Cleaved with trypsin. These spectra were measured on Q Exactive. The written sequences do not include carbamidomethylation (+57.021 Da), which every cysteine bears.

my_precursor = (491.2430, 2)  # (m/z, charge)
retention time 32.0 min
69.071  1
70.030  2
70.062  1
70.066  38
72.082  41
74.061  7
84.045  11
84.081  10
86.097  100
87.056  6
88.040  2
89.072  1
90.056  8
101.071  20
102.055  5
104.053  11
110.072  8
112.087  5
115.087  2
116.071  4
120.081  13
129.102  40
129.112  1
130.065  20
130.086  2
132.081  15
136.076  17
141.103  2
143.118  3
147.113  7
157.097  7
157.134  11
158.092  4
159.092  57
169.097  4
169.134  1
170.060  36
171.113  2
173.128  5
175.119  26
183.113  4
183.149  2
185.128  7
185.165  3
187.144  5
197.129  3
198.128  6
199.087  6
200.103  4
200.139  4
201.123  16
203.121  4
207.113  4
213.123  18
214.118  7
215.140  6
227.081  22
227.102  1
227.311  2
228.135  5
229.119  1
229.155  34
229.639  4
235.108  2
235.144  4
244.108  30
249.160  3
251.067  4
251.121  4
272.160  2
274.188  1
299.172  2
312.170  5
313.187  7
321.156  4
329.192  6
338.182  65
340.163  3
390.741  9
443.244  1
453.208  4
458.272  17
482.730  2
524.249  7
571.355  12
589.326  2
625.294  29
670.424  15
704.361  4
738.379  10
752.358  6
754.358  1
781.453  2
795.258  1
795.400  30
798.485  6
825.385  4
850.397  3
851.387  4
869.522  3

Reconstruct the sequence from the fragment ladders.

The precursor has m/z 491.2430 and charge 2+, which gives a neutral mass of 980.471 Da.

y ladder (C-terminus first), start = water + proton (19.018):
y1 175.119: +156.101 = R
y2 338.182: +163.063 = Y
y3 453.208: +115.026 = D
y4 524.249: +71.041 = A
y5 625.294: +101.045 = T
y6 738.379: +113.085 = L/I
y7 795.400: +57.021 = G
Last y -> MH+ (whole peptide): 186.08 = W

Answer: the peptide is WGITADYR, with calculated mass 980.472 Da. The ladders do not distinguish L from I.

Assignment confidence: 99%
Marked peaks: 74.06 (imm T), 86.10 (imm L/I), 88.04 (imm D), 112.09 (imm R-NH3), 129.11 (imm R), 136.08 (imm Y), 158.09 (y(1)-NH3+), 159.09 (imm W), 175.12 (y(1)+), 244.11 (b(2)+), 272.16 (internal GIT), 321.16 (y(2)-NH3+), 338.18 (y(2)+), 453.21 (y(3)+), 482.73 (precursor-NH3++), 524.25 (y(4)+), 625.29 (y(5)+), 738.38 (y(6)+), 795.40 (y(7)+)
Probably mixed in: LAQVLPSVR, charge 2, m/z 491.80; its peaks: 185.13 (b(2)+), 274.19 (y(2)+), 313.19 (b(3)+), 458.27 (y(4)+), 571.36 (y(5)+), 670.42 (y(6)+), 798.49 (y(7)+), 869.52 (y(8)+)